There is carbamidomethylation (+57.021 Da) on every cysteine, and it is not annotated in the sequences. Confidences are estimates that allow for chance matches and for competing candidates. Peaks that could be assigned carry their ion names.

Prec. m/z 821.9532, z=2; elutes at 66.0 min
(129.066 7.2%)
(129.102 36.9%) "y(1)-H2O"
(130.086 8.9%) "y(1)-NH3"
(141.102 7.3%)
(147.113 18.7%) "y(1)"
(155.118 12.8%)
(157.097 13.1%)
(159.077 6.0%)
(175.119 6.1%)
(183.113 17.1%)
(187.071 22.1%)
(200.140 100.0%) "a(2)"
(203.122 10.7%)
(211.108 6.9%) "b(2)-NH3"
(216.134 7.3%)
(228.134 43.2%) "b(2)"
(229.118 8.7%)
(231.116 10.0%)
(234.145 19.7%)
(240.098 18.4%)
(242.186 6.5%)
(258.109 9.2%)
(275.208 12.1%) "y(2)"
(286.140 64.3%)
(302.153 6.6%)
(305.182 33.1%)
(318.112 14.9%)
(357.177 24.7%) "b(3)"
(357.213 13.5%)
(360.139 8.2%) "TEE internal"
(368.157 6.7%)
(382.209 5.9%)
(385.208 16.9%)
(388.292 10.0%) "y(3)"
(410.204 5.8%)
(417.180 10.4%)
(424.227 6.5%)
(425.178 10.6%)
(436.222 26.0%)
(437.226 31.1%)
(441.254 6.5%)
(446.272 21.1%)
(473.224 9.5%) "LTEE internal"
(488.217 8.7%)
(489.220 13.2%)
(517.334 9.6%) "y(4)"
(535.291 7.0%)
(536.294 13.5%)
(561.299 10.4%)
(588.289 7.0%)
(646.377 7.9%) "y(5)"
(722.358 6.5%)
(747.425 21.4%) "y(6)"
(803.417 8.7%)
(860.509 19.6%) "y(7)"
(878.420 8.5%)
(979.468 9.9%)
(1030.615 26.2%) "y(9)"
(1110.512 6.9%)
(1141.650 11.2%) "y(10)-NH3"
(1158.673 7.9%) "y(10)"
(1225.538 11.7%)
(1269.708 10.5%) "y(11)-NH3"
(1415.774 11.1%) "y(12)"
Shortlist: {"NIEQQGLLTEELKK": 0.99}
Modifications: none
Precursor mass error: -1.2 ppm
Bonds covered: 11 of 13
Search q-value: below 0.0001
Residues whose order the peaks leave open: N1-I2, G6-L7

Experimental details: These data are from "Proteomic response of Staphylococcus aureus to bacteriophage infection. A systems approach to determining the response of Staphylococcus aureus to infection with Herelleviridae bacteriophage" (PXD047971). Material from Staphylococcus aureus was analysed. The study asks how a phage-resistant clinical Staphylococcus aureus strain of sequence type 239 responds to infection with a Herelleviridae phage. Exponential cultures were either infected with phage vB_SauM-515A1 at MOI 10 or left uninfected for 30 min, in three biological replicates, and analysed by proteomics alongside transcriptomics. Sample details: strain: SA191REV (sequence type 239); material: cells; medium: LB. Protein cleavage by trypsin. Instrument used: Q Exactive HF.